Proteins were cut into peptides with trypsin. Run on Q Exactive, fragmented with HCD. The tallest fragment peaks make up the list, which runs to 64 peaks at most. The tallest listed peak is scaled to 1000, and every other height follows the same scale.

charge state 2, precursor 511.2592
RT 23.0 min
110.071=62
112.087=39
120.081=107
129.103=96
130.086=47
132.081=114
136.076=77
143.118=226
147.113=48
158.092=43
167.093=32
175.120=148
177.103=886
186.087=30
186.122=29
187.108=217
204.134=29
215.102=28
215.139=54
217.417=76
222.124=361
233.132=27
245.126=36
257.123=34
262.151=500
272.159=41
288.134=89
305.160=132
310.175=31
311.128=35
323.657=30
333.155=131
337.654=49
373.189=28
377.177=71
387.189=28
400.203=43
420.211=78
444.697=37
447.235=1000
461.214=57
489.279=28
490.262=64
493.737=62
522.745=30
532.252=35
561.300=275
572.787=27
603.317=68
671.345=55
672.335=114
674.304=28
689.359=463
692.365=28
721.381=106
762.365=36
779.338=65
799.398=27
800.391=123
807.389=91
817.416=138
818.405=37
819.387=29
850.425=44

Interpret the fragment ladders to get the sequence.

Precursor record: m/z 511.2592 | charge 2+ | neutral mass 1020.504 Da.

From a start of water plus a proton (19.018), the y ions read from the C-terminal end:
y1 175.120: +156.102 = R
y2 262.151: +87.031 = S
y3 377.177: +115.026 = D
y4 490.262: +113.085 = L/I
y5 561.300: +71.038 = A
y6 689.359: +128.059 = Q
y7 817.416: +128.057 = Q
Interval from the last y ion to the full peptide (MH+): 204.10 = F with the terminal +57.02

b ions, from the N-terminus, starting at a proton (1.007):
b(n) 333.155: +332.148 = residues left unassigned
b(n) 461.214: +128.059 = Q
b(n) 532.252: +71.038 = A

Assigned peptide (+57.02)-FQQAIDSR, theoretical mass 1020.499 Da. The ladders do not distinguish L from I.

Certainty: 85%
Ion assignments: y1 at 175.120, y2 at 262.151, y3 at 377.177, y4 at 490.262, y5 at 561.300, y6 at 689.359, y7 at 817.416, b2 at 333.155, b3 at 461.214, b4 at 532.252, y1-17 at 158.092, y2-17 at 245.126, y6-18 at 671.345, y6-17 at 672.335, y7-17 at 800.391, y7-18(2+) at 400.203, a1 at 177.103, a2 at 305.160, internal QQ at 257.123, internal AIDS at 387.189, imm(R-17) at 112.087, imm(F) at 120.081